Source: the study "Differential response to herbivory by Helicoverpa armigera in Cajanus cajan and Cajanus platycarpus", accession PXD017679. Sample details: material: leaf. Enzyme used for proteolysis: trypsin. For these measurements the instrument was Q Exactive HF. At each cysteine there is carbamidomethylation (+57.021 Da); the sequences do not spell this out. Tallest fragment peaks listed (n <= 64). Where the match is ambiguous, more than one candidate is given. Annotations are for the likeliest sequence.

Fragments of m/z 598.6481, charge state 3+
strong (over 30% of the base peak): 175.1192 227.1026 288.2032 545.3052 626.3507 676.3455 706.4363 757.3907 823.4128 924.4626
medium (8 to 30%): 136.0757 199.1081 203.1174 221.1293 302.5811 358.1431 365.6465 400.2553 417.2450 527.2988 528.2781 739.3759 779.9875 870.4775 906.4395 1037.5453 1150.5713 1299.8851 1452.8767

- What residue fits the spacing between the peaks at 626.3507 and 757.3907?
  With a residue mass of 131.0405, methionine (M) matches the gap of 131.0400.

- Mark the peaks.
  175.1192 (y1+ +R), 288.2032 (y2+ +L), 417.2450 (y3+ +E), 545.3052 (y4+ +Q), 676.3455 (y5+ +M), 823.4128 (y6+ +F), 924.4626 (y7+ +T), 1037.5453 (y8+ +L), 400.2553 (b4+), 626.3507 (b6+ +PE), 757.3907 (b7+ +M), 870.4775 (b8+ +L), 527.2988 (y4-H2O+), 528.2781 (y4-NH3+), 1150.5713 (y9-H2O+), 739.3759 (b7-H2O+), 199.1081 (TP internal), 227.1026 (PE internal), 358.1431 (PEM internal)

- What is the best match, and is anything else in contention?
  KVATPEMLTFMQELR - very strong, 99%

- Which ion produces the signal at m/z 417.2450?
  What appears at m/z 417.2450 is y3+, namely the last 3 residues (ELR), charge 1+.

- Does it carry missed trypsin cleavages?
  1 (after K1).

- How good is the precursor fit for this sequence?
  Against the calculated m/z of 598.6478, the error is +0.5 ppm.